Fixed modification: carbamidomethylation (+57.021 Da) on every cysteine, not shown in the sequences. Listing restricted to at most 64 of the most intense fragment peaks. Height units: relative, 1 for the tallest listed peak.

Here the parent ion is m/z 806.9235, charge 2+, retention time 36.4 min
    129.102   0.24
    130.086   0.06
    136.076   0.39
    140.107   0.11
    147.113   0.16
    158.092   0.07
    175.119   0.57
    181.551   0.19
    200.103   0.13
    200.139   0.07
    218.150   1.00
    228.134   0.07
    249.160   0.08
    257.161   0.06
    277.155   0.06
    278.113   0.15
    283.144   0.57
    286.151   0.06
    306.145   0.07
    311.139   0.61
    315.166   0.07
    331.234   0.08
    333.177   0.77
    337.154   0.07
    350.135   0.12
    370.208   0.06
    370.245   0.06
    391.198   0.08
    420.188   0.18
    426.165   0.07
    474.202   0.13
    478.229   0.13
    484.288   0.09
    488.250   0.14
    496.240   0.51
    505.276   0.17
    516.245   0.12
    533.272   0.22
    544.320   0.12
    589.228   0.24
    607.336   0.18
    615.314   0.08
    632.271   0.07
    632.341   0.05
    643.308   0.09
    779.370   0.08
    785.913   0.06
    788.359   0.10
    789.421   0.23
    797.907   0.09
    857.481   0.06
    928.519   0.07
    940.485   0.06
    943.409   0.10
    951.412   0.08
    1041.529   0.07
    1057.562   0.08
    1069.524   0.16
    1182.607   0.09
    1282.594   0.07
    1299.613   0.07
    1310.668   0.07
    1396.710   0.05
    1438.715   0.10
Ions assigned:
y1 175.119
y9++ 607.336
b9 1069.524
b2 200.103
y4 544.320
b12 1438.715
b10 1182.607
y8 1057.562
b11 1310.668
y7 928.519
y1-NH3 158.092
a9 1041.529
b8 940.485
y6 857.481
y2-NH3 286.151
y11-NH3 1396.710
Putative IDs:
#1 AQAEREAK(prop)ELQQR [fairly high]
Modified residues: propionylation on K8
Molecular formula: C66H113N23O24
Monoisotopic mass: 1611.8329 Da
Precursor error: -0.3 ppm
Bond coverage: 10 of 12
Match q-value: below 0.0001
Protein: Plectin (PLEC, Q15149)
Position in protein: 1521-1533
Protein's organism: Homo sapiens
Neutral mass: 1611.832 Da

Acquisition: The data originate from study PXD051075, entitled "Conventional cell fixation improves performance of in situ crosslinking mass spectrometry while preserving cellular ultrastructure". Species listed for the study: Escherichia coli and Homo sapiens. The sample: strain: A549; material: cells; treatment: no fixation; dose: 1 mM labeling reagent; time: 30 min labeling; medium: Ham's F-12K with 10% FBS. Digestion of the proteins employed trypsin. Instrument and fragmentation method: Orbitrap Eclipse, HCD.